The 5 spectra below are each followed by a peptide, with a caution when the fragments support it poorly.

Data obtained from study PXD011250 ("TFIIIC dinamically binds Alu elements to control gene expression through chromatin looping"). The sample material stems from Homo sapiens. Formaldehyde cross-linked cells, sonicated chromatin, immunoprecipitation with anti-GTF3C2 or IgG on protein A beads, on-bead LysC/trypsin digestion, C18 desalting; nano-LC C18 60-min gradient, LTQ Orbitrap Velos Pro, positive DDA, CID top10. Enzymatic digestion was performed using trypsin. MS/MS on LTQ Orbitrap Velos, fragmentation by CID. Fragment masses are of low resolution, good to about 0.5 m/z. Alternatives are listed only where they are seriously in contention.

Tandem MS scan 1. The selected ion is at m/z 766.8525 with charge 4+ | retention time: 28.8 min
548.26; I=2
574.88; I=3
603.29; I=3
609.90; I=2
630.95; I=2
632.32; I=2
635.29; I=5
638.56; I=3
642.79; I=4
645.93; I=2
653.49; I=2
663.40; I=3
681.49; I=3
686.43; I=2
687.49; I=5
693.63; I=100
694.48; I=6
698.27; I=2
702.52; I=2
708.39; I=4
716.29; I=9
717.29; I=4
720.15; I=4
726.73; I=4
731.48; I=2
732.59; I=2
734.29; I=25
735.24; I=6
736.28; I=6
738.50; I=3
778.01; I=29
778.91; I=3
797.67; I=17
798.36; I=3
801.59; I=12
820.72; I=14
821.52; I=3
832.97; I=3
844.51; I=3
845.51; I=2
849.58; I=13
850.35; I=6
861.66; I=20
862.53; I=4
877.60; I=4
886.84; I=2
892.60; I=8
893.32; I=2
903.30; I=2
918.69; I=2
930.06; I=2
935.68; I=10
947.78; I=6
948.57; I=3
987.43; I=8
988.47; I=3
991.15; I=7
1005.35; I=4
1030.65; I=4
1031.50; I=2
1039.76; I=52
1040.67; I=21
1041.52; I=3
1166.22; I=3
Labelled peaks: 693.63 [y21+++] | 1039.76 [y21++] | 778.01 [y24+++] | 734.29 [b7] | 861.66 [y17++] | 797.67 [y15++] | 820.72 [y26+++] | 849.58 [y27+++] | 801.59 [y25+++] | 935.68 [y29+++] | 716.29 [b7-H2O] | 987.43 [b10] | 735.24 [b7 isotope] | 717.29 [b7-H2O isotope] | 988.47 [b10 isotope] | 686.43 [y6]
Putative IDs: {"MEEESGAPGVPSGN(+0.98)GAPGPKGEGERPAQNEK": "near certain"}
Calculated monoisotopic mass: 3063.3840 Da
Neutral mass: 3063.381 Da

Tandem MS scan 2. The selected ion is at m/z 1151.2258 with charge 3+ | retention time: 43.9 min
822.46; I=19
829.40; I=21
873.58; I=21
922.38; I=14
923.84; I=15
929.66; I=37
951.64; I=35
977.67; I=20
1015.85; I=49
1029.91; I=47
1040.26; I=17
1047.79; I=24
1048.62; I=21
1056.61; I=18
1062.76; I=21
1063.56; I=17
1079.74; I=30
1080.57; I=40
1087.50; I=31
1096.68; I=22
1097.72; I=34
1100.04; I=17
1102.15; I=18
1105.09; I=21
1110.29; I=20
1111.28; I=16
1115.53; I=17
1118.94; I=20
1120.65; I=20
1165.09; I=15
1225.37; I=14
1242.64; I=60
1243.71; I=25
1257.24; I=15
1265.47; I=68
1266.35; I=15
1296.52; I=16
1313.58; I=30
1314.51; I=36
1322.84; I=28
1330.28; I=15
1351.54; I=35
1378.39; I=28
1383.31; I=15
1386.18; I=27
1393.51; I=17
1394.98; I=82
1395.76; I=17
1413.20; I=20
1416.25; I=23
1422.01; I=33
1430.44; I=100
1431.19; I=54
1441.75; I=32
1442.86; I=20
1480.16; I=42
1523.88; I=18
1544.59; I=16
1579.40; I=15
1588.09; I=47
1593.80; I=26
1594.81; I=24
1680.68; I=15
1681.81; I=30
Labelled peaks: 1394.98 [y25++] | 1265.47 [y22++] | 1242.64 [y10] | 1029.91 [y18++] | 1588.09 [y29++] | 1480.16 [y27++] | 1080.57 [y19++] | 1351.54 [y24++ or b25++] | 951.64 [y8] | 1441.75 [y12] | 1313.58 [y11] | 1079.74 [y9] | 1593.80 [b15] | 1243.71 [y10 isotope] | 1594.81 [b15 isotope] | 1442.86 [y12 isotope] | 822.46 [y7] | 1393.51 [b13] | 1680.68 [b16] | 922.38 [b9]
Putative IDs: {"YLSEVASGDNKQTTVSN(+0.98)SQQAYQEAFEISKK": "long shot", "YLSEVASGDNKQTTVSNSQ(+0.98)QAYQEAFEISKK": "long shot", "YLSEVASGDNKQTTVSNSQQ(+0.98)AYQEAFEISKK": "long shot", "YLSEVASGDNKQTTVSNSQQAYQ(+0.98)EAFEISKK": "long shot"}
Same sequence; the site is what is uncertain.
Neutral mass: 3450.656 Da

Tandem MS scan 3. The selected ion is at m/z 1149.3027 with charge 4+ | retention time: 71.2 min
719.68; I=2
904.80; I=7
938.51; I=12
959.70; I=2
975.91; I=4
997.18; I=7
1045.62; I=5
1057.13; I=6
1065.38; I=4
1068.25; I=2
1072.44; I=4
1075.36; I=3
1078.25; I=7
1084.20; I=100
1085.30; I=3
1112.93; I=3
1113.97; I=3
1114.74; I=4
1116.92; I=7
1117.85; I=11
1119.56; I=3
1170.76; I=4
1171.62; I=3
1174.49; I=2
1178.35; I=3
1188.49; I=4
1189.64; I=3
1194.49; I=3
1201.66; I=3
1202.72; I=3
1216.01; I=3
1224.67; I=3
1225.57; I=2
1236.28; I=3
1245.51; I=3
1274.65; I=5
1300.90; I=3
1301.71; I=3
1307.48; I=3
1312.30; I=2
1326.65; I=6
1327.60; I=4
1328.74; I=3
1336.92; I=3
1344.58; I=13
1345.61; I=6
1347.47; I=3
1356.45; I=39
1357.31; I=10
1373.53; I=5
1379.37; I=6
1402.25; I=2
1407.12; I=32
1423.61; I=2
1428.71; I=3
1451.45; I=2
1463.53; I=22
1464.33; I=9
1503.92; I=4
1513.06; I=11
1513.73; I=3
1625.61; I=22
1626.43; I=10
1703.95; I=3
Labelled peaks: 1084.20 [y28+++] | 1356.45 [y23++] | 1407.12 [b25++ or y24++] | 1463.53 [y25++] | 1625.61 [y28++] | 1344.58 [b12] | 938.51 [y24+++] | 1513.06 [y26++] | 1345.61 [b12 isotope] | 1326.65 [b12-H2O] | 1188.49 [b10] | 1075.36 [b9] | 1245.51 [b11] | 1119.56 [b20++] | 1189.64 [b10 isotope] | 1423.61 [b13-H2O]
Putative IDs: {"EAMQQADDWLGVPQVITPEEIIHPDVDEHSVMTYLSQFPK with an M+1 precursor": "toss-up", "EAMQQADDWLGVPQ(+0.98)VITPEEIIHPDVDEHSVMTYLSQFPK": "long shot", "EAMQQADDWLGVPQVITPEEIIHPDVDEHSVMTYLSQ(+0.98)FPK": "long shot"}
Neutral mass: 4593.182 Da (M+1 peak)

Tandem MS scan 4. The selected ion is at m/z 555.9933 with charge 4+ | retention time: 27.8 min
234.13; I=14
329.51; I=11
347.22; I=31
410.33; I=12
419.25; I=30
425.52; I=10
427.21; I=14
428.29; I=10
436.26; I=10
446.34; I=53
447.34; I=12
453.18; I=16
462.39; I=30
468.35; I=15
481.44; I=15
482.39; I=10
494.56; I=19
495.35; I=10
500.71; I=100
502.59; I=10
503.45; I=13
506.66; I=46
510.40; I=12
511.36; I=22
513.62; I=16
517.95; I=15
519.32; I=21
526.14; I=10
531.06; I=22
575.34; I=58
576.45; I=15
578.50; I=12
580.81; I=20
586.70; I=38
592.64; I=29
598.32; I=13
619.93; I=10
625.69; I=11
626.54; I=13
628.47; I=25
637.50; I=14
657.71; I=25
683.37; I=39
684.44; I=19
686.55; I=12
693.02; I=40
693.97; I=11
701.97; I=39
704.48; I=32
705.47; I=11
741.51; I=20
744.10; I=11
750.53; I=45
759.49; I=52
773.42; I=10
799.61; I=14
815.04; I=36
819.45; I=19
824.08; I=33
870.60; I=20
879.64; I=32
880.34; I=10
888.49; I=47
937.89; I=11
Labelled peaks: 575.34 [y5] | 446.34 [y4] | 759.49 [b12++] | 888.49 [b14++] | 506.66 [b12+++] | 750.53 [b12-H2O++] | 701.97 [b11++] | 815.04 [b13-H2O++] | 824.08 [b13++] | 704.48 [y6] | 347.22 [y3] | 819.45 [y7] | 576.45 [y5 isotope] | 234.13 [y2] | 637.50 [b10++] | 447.34 [y4 isotope] | 410.33 [y7++] | 937.89 [b15++] | 705.47 [y6 isotope] | 773.42 [y13++ or b6-H2O]
Putative IDs: {"EFKRN(+0.98)DHDDDEDEEVISK": "likely", "EFKR(+0.98)NDHDDDEDEEVISK": "long shot"}
Same sequence; the site is what is uncertain.
Neutral mass: 2219.944 Da

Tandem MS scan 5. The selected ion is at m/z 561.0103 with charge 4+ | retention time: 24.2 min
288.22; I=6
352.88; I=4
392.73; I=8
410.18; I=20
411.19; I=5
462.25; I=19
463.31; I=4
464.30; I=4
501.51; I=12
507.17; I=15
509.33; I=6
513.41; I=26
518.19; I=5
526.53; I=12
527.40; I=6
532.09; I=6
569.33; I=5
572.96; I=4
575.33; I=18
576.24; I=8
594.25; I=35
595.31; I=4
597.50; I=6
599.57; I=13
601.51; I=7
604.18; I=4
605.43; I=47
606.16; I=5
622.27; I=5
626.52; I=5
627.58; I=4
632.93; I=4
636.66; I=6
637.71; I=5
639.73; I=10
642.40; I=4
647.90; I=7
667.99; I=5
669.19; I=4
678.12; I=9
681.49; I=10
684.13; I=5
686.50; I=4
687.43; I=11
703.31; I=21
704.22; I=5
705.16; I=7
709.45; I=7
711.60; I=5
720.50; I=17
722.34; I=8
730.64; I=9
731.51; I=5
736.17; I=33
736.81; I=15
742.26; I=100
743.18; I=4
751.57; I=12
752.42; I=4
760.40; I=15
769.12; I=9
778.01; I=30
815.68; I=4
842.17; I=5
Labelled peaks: 605.43 [y16+++] | 594.25 [y6] | 778.01 [y14++] | 410.18 [b4-H2O] | 720.50 [y13++] | 507.17 [y5] | 760.40 [b13++] | 751.57 [b13-H2O++] | 687.43 [b6 or b12-NH3++] | 681.49 [y18+++] | 722.34 [y7] | 595.31 [y6 isotope]
Putative IDs: {"QAVEMKN(+0.98)DKSEEEQSSSSVK": "very likely"}
Calculated monoisotopic mass: 2240.0114 Da
Neutral mass: 2240.012 Da